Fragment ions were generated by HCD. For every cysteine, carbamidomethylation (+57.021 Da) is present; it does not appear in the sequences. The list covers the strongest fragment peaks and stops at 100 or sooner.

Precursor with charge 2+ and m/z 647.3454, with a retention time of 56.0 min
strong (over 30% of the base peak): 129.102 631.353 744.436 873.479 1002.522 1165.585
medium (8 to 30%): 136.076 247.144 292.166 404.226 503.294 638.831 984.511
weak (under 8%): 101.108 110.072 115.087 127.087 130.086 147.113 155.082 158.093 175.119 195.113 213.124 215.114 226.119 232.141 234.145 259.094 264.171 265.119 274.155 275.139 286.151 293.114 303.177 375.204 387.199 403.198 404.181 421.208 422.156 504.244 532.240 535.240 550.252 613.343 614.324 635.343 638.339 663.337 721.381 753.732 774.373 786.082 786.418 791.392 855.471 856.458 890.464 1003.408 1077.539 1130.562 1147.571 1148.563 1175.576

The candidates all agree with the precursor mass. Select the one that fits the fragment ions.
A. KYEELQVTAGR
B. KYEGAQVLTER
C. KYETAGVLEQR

A.

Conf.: near certain
Assignments: 101.108 (a1); 136.076 (Y immonium); 158.093 (y1-NH3); 175.119 (y1); 215.114 (y2-NH3); 232.141 (y2); 259.094 (internal-EE); 264.171 (a2); 265.119 (internal-YE-CO); 274.155 (b2-H2O); 275.139 (b2-NH3); 286.151 (y3-NH3); 292.166 (b2); 293.114 (internal-YE); 303.177 (y3); 387.199 (y4-NH3); 403.198 (b3-H2O); 404.181 (b3-NH3); 404.226 (y4); 421.208 (b3); 422.156 (internal-YEE); 503.294 (y5); 532.240 (b4-H2O); 535.240 (internal-YEEL); 550.252 (b4); 613.343 (y6-H2O); 614.324 (y6-NH3); 631.353 (y6); 635.343 (a5); 638.339 (p-H2O^2+); 638.831 (p-NH3^2+); 663.337 (b5); 744.436 (y7); 774.373 (b6-NH3); 791.392 (b6); 855.471 (y8-H2O); 856.458 (y8-NH3); 873.479 (y8); 890.464 (b7); 984.511 (y9-H2O); 1002.522 (y9); 1147.571 (y10-H2O); 1148.563 (y10-NH3); 1165.585 (y10)